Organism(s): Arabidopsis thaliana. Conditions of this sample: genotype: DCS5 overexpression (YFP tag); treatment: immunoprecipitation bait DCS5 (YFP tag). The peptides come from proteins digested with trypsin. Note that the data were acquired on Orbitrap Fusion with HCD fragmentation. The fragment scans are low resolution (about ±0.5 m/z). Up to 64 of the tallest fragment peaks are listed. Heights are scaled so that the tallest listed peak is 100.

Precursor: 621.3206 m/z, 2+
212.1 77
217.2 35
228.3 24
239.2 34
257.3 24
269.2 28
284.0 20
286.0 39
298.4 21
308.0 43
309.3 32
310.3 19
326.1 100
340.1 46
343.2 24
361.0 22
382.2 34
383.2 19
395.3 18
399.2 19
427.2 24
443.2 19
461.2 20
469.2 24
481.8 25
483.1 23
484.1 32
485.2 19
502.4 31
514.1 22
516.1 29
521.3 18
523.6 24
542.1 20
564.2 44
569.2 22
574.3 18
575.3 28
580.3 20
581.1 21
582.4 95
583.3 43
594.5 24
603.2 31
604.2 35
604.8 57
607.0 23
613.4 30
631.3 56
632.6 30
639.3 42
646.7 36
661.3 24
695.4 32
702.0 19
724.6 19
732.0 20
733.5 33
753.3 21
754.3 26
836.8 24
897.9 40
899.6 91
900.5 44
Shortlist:
1) NPMGFLLEAIH (prob. 0.99)
Modifications: none | Elemental formula: C57H88N14O15S | Monoisotopic mass: 1240.6274 Da | Precursor mass error: -0.6 ppm | Matched intensity: 33% | Bonds covered: 8 of 10 | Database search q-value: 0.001 | Measured neutral mass: 1240.627 Da | Order not fixed by the main ion series: G4-F5, I10-H11
Matched peaks:
212.1 77 b2
217.2 35 ?
228.3 24 ?
239.2 34 ?
257.3 24 ?
269.2 28 y2
284.0 20 ?
286.0 39 ?
298.4 21 ?
308.0 43 ?
309.3 32 ?
310.3 19 ?
326.1 100 b3-NH3
340.1 46 y3
343.2 24 b3
361.0 22 ?
382.2 34 b4-H2O
383.2 19 ?
395.3 18 ?
399.2 19 ?
427.2 24 ?
443.2 19 ?
461.2 20 ?
469.2 24 y4
481.8 25 ?
483.1 23 ?
484.1 32 ?
485.2 19 ?
502.4 31 ?
514.1 22 ?
516.1 29 ?
521.3 18 ?
523.6 24 ?
542.1 20 ?
564.2 44 y10++
569.2 22 ?
574.3 18 ?
575.3 28 ?
580.3 20 ?
581.1 21 ?
582.4 95 y5
583.3 43 y5 isotope
594.5 24 ?
603.2 31 ?
604.2 35 ?
604.8 57 ?
607.0 23 ?
613.4 30 ?
631.3 56 ?
632.6 30 ?
639.3 42 ?
646.7 36 ?
661.3 24 ?
695.4 32 y6
702.0 19 ?
724.6 19 ?
732.0 20 ?
733.5 33 ?
753.3 21 ?
754.3 26 ?
836.8 24 ?
897.9 40 ?
899.6 91 y8
900.5 44 y8 isotope